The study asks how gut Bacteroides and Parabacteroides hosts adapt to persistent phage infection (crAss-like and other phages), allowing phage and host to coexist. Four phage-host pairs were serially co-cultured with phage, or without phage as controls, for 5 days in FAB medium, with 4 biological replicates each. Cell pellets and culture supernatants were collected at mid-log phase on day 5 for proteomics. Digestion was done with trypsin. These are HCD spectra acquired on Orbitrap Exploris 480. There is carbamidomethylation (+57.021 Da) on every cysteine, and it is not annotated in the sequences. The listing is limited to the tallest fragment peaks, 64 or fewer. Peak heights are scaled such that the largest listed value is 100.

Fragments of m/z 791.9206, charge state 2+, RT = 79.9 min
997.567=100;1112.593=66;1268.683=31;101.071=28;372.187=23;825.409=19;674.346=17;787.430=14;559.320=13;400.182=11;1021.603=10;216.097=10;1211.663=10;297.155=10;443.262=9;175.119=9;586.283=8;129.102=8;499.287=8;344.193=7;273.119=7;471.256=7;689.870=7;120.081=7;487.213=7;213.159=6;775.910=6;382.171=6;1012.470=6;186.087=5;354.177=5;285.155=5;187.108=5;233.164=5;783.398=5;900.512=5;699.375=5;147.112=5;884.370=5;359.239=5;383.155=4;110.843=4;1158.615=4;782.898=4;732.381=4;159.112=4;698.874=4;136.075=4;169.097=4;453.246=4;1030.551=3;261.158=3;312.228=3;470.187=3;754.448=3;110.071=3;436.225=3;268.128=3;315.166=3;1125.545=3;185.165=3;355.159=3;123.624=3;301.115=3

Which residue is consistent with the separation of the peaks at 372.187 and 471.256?
Gap of 99.069 observed, consistent with residue mass 99.068 for valine (V).

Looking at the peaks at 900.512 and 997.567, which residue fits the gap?
A residue mass of 97.053, that of proline (P), matches the observed gap of 97.055.

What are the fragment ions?
101.071: imm. Q | 159.112: a2 | 169.097: b2-H2O | 175.119: y1 | 186.087: int(QG) | 187.108: b2 | 216.097: int(SQ) | 273.119: int(SQG) | 285.155: int(QGV) | 297.155: b3-H2O | 315.166: b3 | 344.193: a4 | 354.177: b4-H2O | 355.159: b4-NH3 | 359.239: y3 | 372.187: b4 | 400.182: int(QGVD) | 443.262: a5 | 453.246: b5-H2O | 471.256: b5 | 499.287: y9 2+ | 559.320: y5 | 586.283: b6 | 674.346: y6 | 689.870: y13-H2O 2+ | 698.874: y13 2+ | 699.375: y13 2+ M+1 | 787.430: y7 | 900.512: y8 | 997.567: y9 | 1112.593: y10 | 1211.663: y11 | 1268.683: y12

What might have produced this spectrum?
VSQGVDPLLDAEAIR [confident, 99%]

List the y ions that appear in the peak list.
y1, y3, y5, y6, y7, y8, y9, y10, y11, y12 and y13.

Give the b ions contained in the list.
b2, b3, b4, b5 and b6.

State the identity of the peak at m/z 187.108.
mz=187.108; ion=b2; description=the first 2 residues (VS), charge 1+

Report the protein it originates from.
M56 family peptidase (DWZ32_03930, A0AB37MCX2, Bacteroides intestinalis), residues 631 to 645; number of other genes with the same peptide: 3.